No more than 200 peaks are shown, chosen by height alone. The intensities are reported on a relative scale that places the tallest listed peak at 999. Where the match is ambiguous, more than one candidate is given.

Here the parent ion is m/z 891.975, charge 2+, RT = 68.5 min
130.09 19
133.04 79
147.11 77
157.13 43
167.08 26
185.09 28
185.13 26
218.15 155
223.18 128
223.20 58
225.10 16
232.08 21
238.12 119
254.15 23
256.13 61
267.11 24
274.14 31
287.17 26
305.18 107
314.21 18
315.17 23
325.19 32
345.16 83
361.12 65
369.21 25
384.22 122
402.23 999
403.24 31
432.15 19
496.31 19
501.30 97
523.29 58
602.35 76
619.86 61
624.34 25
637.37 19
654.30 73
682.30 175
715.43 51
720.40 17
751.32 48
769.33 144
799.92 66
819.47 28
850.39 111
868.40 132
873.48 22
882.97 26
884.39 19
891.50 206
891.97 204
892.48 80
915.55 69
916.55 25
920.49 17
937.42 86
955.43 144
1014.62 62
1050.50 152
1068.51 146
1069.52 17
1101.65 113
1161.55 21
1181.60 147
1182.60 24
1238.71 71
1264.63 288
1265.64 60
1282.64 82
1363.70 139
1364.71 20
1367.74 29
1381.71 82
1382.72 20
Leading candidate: ALC(+57.02)AEHSVSLLTVPSAK
Certainty: confident, 99%
Mods: carbamidomethylation on C3; Elemental formula: C77H131N21O25S; Monoisotopic mass: 1781.9346 Da; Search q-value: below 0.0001; From protein: 40S ribosomal protein S12 (KK1_027814, A0A151S6N7); Protein's organism: Cajanus cajan; Residues the ladder does not order: A1-L2
Peak assignments: 130.09 (y1-NH3), 133.04 (C(cam) immonium), 147.11 (y1), 157.13 (a2), 167.08 (internal PS-H2O), 185.09 (internal PS), 185.13 (b2), 218.15 (y2), 225.10 (internal HS), 232.08 (internal C(+57.02)A), 238.12 (internal PSA-H2O), 256.13 (internal PSA), 267.11 (internal EH), 274.14 (internal SVS), 287.17 (y3-H2O), 305.18 (y3), 314.21 (internal SLL), 345.16 (b3), 361.12 (internal C(+57.02)AE), 384.22 (y4-H2O), 402.23 (y4), 403.24 (y4 M+1), 501.30 (y5), 602.35 (y6), 619.86 (y12²⁺), 654.30 (a6), 682.30 (b6), 715.43 (y7), 751.32 (b7-H2O), 769.33 (b7), 799.92 (y15²⁺), 850.39 (b8-H2O), 868.40 (b8), 882.97 (precursor-H2O²⁺), 891.97 (precursor²⁺), 892.48 (precursor²⁺ M+1), 915.55 (y9), 937.42 (b9-H2O), 955.43 (b9), 1014.62 (y10), 1050.50 (b10-H2O), 1068.51 (b10), 1101.65 (y11), 1181.60 (b11), 1182.60 (b11 M+1), 1238.71 (y12), 1264.63 (b12-H2O), 1265.64 (b12-H2O M+1), 1282.64 (b12), 1363.70 (b13-H2O), 1364.71 (b13-H2O M+1), 1367.74 (y13), 1381.71 (b13), 1382.72 (b13 M+1)

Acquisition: The sample derives from Cajanus cajan. Recorded for this sample: material: leaf. The proteins had been digested by trypsin. What were the spectra measured on? Q Exactive HF.